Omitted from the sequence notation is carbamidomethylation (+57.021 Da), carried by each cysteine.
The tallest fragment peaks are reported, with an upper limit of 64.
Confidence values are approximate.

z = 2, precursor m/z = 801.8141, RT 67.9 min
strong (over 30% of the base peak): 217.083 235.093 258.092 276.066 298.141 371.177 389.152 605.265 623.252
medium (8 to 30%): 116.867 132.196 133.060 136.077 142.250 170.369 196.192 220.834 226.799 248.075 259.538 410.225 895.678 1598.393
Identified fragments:
- y2 +TD, 235.093
- y5 +PCI, 605.265
- b2 +DC, 276.066
- b3 +L, 389.152
- b5 +YA, 623.252
- y2-H2O, 217.083
- a2, 248.075
- PC internal, 258.092
- PCI internal, 371.177
- Imm-Y, 136.077
Hits:
- DCLYANCTPCITD (good)
Mods: only the fixed ones; Molecular formula: C64H99N17O25S3; Theoretical neutral mass: 1601.6160 Da; Mass error: -1.5 ppm; Bonds covered: 5 of 12; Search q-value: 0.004; Protein: At2g46230/T3F17.12 (At2g46230, O82346); Residues: 88-100; Measured neutral mass: 1601.614 Da

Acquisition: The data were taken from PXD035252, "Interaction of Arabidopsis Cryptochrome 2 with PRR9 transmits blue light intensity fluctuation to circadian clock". Species: Arabidopsis thaliana. The sample: genotype: PRR9:PRR9-GFP transgenic; material: seedlings; treatment: blue light 40 µmol m-2 s-1; time: 5 h blue light from ZT0 (ZT5); medium: MS medium with 3% sucrose; extract: GFP-Trap immunoprecipitation of PRR9-GFP, on-bead trypsin digest. The digestion used trypsin. Fragmentation was carried out by HCD, with Orbitrap Fusion Lumos as the instrument.